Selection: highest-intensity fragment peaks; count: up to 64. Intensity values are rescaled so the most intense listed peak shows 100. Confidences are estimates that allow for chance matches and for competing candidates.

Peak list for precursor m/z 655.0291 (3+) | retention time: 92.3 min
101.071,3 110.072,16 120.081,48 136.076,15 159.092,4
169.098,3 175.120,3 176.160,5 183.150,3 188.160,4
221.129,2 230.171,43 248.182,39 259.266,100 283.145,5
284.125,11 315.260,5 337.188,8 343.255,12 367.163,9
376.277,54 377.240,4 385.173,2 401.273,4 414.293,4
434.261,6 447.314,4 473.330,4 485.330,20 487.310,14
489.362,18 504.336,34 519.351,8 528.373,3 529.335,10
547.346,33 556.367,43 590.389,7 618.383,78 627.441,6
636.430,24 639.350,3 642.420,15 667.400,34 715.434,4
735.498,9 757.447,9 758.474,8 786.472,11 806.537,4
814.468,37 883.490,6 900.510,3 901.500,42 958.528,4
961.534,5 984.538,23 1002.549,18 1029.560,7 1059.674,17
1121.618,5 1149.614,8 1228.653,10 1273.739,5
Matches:
* (tmt)-FGLAPADTFFYQK(tmt) | high, 99%
Modified residues: a TMT 6/10/11-plex tag on the N-terminus and a TMT 6/10/11-plex tag on K13
Calculated mass: 1962.0657 Da
Error: -0.1 ppm
Bond coverage: 12 of 12
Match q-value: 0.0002
Precursor neutral mass: 1962.065 Da
Identified fragments: b4 at 618.383; y1 at 376.277; immonium F at 120.081; whole tag at 230.171; b7 at 901.500; y4 at 814.468; y3 at 667.400; y2 at 504.336; b3 at 547.346; b8-H2O at 984.538; b8 at 1002.549; immonium Y at 136.076; y2-NH3 at 487.310; internal PAD at 284.125; b6 at 786.472; b3-H2O at 529.335; b9 at 1149.614; a3 at 519.351; a6 at 758.474; a4 at 590.389; b7-H2O at 883.490; b2 at 434.261; y5 at 961.534; a9 at 1121.618; b5 at 715.434; b1 at 377.240; immonium Q at 101.071; internal AP at 169.098; internal PADT at 385.173

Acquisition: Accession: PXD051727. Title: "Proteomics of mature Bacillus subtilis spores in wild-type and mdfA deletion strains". In terms of species, the sample is from Bacillus subtilis PY79. Conditions of this sample: strain: PY79; material: mature spores; extract: high pH reversed-phase peptide fraction; fraction: 7. The protease used was trypsin. Which instrument? Orbitrap Fusion.